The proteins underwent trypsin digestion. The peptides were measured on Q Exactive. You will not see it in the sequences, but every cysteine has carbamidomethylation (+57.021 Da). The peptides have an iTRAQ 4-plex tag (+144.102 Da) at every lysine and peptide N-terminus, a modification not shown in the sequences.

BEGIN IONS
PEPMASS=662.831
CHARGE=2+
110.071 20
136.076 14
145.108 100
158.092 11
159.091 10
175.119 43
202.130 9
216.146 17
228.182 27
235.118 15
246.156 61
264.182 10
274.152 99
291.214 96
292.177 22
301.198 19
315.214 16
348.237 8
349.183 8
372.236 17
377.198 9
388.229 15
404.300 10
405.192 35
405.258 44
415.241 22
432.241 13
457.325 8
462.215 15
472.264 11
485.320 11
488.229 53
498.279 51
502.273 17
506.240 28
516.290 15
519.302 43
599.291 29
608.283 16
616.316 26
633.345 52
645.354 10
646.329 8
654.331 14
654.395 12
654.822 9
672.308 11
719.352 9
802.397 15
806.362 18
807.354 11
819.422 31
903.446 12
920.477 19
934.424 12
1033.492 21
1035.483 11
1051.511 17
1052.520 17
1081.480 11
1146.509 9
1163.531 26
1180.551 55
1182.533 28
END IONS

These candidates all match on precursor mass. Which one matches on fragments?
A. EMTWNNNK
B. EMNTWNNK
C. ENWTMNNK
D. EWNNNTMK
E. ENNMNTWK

Answer: A, EMTWNNNK.

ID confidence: almost certain, 99%
Fragment ions: 145.108 = tag ion, 159.091 = Imm-W, 246.156 = a1, 274.152 = b1, 291.214 = y1, 377.198 = a2, 388.229 = y2-NH3, 405.192 = b2, 405.258 = y2, 488.229 = b3-H2O, 502.273 = y3-NH3, 506.240 = b3, 519.302 = y3, 616.316 = y4-NH3, 633.345 = y4, 802.397 = y5-NH3, 806.362 = b5, 819.422 = y5, 903.446 = y6-NH3, 920.477 = y6, 1033.492 = y7-H2O, 1051.511 = y7, 1052.520 = y7+i